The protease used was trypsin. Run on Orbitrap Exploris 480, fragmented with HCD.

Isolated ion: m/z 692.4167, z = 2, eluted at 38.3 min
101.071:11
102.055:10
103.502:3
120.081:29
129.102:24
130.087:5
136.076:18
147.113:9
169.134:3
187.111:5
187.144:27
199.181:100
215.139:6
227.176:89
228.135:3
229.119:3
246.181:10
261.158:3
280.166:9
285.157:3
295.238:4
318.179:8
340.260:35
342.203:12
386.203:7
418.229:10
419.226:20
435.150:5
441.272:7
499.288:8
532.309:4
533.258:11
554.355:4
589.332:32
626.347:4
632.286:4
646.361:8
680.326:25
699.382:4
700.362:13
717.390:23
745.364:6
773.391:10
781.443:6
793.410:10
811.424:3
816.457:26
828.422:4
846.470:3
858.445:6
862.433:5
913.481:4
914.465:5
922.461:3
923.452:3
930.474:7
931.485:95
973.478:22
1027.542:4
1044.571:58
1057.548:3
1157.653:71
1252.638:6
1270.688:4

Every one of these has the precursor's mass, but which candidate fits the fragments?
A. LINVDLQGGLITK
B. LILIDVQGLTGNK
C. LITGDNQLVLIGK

B, that is, LILIDVQGLTGNK. b and y ions matched: 3 for A, 13 for B and 3 for C.

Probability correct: 99%
Fragment matches: 147.113 is y1; 261.158 is y2; 318.179 is y3; 419.226 is y4; 532.309 is y5; 589.332 is y6; 717.390 is y7; 816.457 is y8; 931.485 is y9; 1044.571 is y10; 1157.653 is y11; 227.176 is b2; 340.260 is b3; 129.102 is y1-H2O; 130.087 is y1-NH3; 699.382 is y7-H2O; 700.362 is y7-NH3; 913.481 is y9-H2O; 914.465 is y9-NH3; 1027.542 is y10-NH3; 199.181 is a2; 187.144 is int. LT-CO; 215.139 is int. LT; 228.135 is int. VQ; 229.119 is int. ID; 285.157 is int. VQG; 342.203 is int. LID; 441.272 is int. LIDV; 101.071 is imm Q
Likely co-fragmented peptide: AAKDIFSEFDGKDYEQEIFDGDVK, charge 4, m/z 692.33; its peaks: 246.181 is y2; 386.203 is b4; 418.229 is y4; 499.288 is b5; 533.258 is y5; 646.361 is b6; 680.326 is y6; 793.410 is y7; 862.433 is b8